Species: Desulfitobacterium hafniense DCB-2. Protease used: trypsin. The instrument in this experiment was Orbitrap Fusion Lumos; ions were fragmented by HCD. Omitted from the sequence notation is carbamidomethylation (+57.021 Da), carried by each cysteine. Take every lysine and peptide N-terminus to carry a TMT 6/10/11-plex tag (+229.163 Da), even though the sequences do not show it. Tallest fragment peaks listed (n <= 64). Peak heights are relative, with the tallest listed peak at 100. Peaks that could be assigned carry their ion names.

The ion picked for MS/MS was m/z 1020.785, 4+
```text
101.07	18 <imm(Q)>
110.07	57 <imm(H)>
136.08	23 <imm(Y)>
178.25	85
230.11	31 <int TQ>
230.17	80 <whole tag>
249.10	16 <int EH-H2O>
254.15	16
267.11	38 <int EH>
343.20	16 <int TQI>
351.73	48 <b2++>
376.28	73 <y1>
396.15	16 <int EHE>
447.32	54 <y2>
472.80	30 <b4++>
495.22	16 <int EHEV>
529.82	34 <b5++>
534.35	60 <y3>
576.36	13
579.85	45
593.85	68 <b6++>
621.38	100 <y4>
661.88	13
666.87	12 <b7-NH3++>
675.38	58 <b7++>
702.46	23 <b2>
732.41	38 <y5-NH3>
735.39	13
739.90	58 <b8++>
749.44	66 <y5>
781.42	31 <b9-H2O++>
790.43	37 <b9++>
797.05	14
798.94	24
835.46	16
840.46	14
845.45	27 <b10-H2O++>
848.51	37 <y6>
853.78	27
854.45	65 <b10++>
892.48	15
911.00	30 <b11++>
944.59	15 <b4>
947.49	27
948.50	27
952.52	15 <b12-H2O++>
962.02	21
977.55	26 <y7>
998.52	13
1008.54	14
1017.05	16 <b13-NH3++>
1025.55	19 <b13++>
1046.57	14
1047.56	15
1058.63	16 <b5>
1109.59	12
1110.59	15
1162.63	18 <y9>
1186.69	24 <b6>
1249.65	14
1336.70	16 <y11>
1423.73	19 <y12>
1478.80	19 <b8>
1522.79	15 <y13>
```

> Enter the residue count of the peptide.
It has 30 residues.

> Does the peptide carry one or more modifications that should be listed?
None to report.

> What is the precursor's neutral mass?
Neutral mass: 4079.111 Da; formula: (m/z − 1.00728) × 4.

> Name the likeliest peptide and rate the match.
KDIENQYETQITQIEHEVSSSGQEVQSSAK
Confidence: 0.99

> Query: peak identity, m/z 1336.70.
The annotation at m/z 1336.70 is y11, which stands for the last 11 residues (SSGQEVQSSAK), charge 1+.

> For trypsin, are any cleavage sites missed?
1 missed: after K1.

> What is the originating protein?
Keratin, type I cytoskeletal 9 (KRT9, P35527, Homo sapiens), residues 339 to 368.